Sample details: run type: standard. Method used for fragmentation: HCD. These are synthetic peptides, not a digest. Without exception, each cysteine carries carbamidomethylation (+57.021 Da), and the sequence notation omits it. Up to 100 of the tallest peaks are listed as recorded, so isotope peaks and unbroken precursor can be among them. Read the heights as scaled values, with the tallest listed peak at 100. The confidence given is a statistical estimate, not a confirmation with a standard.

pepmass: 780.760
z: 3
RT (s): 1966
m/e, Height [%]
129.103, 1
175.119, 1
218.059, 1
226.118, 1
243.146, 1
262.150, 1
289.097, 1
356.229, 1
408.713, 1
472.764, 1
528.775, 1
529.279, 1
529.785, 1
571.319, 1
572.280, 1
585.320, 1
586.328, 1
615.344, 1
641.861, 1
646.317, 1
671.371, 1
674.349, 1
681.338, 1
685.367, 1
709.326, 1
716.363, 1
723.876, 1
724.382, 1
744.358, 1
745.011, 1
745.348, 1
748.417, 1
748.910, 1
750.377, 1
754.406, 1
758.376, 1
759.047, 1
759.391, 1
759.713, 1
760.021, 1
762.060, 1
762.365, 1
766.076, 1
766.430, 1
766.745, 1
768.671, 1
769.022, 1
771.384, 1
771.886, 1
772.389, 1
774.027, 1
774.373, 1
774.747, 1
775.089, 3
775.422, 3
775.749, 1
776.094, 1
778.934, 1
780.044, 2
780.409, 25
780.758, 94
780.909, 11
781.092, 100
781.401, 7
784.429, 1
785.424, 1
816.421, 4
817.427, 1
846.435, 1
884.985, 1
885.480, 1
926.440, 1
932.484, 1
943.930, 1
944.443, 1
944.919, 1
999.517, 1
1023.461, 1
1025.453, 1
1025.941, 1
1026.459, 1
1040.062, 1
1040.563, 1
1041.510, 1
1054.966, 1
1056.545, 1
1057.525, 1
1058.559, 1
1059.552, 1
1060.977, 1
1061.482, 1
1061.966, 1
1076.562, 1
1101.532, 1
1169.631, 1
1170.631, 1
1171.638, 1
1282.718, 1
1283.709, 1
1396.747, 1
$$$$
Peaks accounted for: 175.119: y1 +R, 262.150: y2 +S, 816.421: y7, 408.713: y7^2, 472.764: y8^2 +K, 1058.559: y9 +N, 529.785: y9^2, 1171.638: y10 +I, 586.328: y10^2, 671.371: y12^2 +GL, 778.934: y14^2 +TN, 884.985: y16^2 +LV, 572.280: b5, 685.367: b6 +L, 784.429: b7 +V, 885.480: b8 +T, 999.517: b9 +N, 1056.545: b10 +G, 528.775: b10^2, 1169.631: b11 +L, 585.320: b11^2, 1282.718: b12 +I, 641.861: b12^2, 1396.747: b13 +N, 1040.062: b19^2, 766.430: b7-H2O, 754.406: b14-NH3^2, 774.747: parent-H2O^3, 775.089: parent-NH3^3, 780.758: parent^3, 1170.631: parent^2, 226.118: int(PQ), 243.146: int(NK), 356.229: int(INK), 529.279: b10^2+i, 775.422: parent-NH3^3+i, 781.092: parent^3+i, 817.427: y7+i, 1040.563: b19^2+i
Peptide: RVNSDLVTNGLINKPQSLESR
Posterior probability: 0.99
Modified residues: none | Calculated monoisotopic mass: 2339.2557 Da | Bonds covered: 12 of 20